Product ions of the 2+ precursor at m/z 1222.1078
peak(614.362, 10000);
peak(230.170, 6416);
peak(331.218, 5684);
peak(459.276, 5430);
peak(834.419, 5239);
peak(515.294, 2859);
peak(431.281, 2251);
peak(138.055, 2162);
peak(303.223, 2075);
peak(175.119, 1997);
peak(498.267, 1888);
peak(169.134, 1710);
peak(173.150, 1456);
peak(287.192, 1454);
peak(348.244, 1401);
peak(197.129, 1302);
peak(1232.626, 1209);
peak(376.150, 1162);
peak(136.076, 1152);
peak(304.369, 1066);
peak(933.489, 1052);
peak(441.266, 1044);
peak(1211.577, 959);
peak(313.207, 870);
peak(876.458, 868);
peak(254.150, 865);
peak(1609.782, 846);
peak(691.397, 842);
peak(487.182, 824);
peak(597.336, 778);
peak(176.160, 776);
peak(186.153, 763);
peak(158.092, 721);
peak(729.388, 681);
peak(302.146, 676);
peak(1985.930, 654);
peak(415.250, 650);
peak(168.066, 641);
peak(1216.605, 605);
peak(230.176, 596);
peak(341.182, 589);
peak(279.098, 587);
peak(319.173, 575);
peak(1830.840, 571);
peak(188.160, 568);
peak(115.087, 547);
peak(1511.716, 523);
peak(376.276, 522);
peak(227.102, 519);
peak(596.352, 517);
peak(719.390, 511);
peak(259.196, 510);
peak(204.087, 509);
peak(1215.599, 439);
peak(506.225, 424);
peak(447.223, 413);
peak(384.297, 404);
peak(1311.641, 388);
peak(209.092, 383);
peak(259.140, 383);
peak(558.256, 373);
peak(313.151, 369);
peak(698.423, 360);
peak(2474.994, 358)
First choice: [TMT6plex]-TQPYDVYDQVEFDVPVGSR - 99%
Formula: C107[13C]4H164N25[15N]O36 | Precursor error: +4.3 ppm | Explained intensity: 75% | Protein: NADH dehydrogenase [ubiquinone] iron-sulfur protein 2, mitochondrial (NDUFS2, O75306) | Species: Homo sapiens | Measured neutral mass: 2442.201 Da | Order not shown by the fragments: P3-Y4, Y7-D8, Q9-E11, P15-V16, G17-S18
Ion assignments: 614.362 [y6] | 230.170 [tag ion] | 331.218 [b1] | 459.276 [b2] | 834.419 [b5] | 515.294 [y5] | 431.281 [a2] | 303.223 [a1] | 175.119 [y1] | 498.267 [y5-17] | 169.134 [int(VP-28)] | 197.129 [int(VP)] | 1232.626 [y11] | 376.150 [int(PYD)] | 136.076 [immonium Y] | 933.489 [b6] | 441.266 [b2-18] | 1211.577 [b8] | 876.458 [y8] | 254.150 [int(PVG)] | 1609.782 [y14] | 691.397 [a4] | 597.336 [y6-17] | 158.092 [y1-17] | 729.388 [y7] | 302.146 [y3-17] | 1216.605 [y11-17 iso1] | 341.182 [int(PVGS)] | 279.098 [int(YD)] | 319.173 [y3] | 596.352 [y6-18] | 719.390 [b4] | 1215.599 [y11-17] | 506.225 [int(VYDQ)]

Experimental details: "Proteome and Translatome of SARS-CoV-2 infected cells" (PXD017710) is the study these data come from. The specimen is from Homo sapiens. Sample conditions: run type: fraction series; material: cells; fraction: 2. Cleavage enzyme: trypsin. The instrument in this experiment was Q Exactive HF; ions were fragmented by HCD.